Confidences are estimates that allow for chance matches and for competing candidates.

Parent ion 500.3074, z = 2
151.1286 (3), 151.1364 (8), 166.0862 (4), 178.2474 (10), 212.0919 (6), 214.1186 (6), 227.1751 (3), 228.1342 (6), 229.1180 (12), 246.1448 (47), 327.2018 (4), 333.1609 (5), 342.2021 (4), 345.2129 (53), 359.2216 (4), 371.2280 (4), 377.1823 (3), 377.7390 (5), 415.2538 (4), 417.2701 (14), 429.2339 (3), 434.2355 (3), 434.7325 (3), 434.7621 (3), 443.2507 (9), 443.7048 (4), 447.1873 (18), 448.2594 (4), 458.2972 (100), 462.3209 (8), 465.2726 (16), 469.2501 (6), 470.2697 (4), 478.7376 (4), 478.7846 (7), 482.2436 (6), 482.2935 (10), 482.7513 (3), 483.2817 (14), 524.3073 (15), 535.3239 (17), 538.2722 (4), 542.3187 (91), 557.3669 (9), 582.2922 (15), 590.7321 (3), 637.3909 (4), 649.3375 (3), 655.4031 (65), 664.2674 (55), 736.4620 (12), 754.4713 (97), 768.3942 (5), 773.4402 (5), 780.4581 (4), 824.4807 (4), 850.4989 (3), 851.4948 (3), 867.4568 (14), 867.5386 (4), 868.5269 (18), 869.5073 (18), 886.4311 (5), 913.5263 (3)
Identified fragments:
m/z 246.1448: y2 +NL
m/z 345.2129: y3 +V
m/z 458.2972: y4 +L
m/z 557.3669: y5 +V
m/z 773.4402: y7 +DT
m/z 227.1751: b2 +LL
m/z 342.2021: b3 +D
m/z 443.2507: b4 +T
m/z 542.3187: b5 +V
m/z 655.4031: b6 +L
m/z 754.4713: b7 +V
m/z 228.1342: y2-H2O
m/z 229.1180: y2-NH3
m/z 327.2018: y3-H2O
m/z 524.3073: b5-H2O
m/z 637.3909: b6-H2O
m/z 736.4620: b7-H2O
m/z 850.4989: b8-H2O
m/z 851.4948: b8-NH3
m/z 415.2538: a4
m/z 214.1186: int(VN)
m/z 429.2339: int(LDTV)
Potential peptides:
* LLDTVLVNL 99%
Chemical formula: C46H82N10O14 | Calculated mass: 998.6012 Da | Precursor error: -0.9 ppm | Backbone bonds with an ion: 6 of 8 | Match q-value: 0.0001 | Source protein: Sister chromatid cohesion protein PDS5 homolog B (PDS5B, Q9NTI5) | Protein positions: 195-203 | Species: Homo sapiens | Measured neutral mass: 998.600 Da

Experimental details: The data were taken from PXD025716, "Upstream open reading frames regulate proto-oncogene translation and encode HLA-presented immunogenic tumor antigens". The sample analysed here came from Homo sapiens. Sample details: material: CD34-enriched hematopoietic progenitor cells from mobilized blood; clinical group: benign (no hematological malignancy); extract: HLA class I peptides (W6/32 immunoaffinity); method: nano-LC-MS/MS, Orbitrap Fusion Lumos, CID, positive. Enzyme: none (no digestion step). Acquired with CID fragmentation.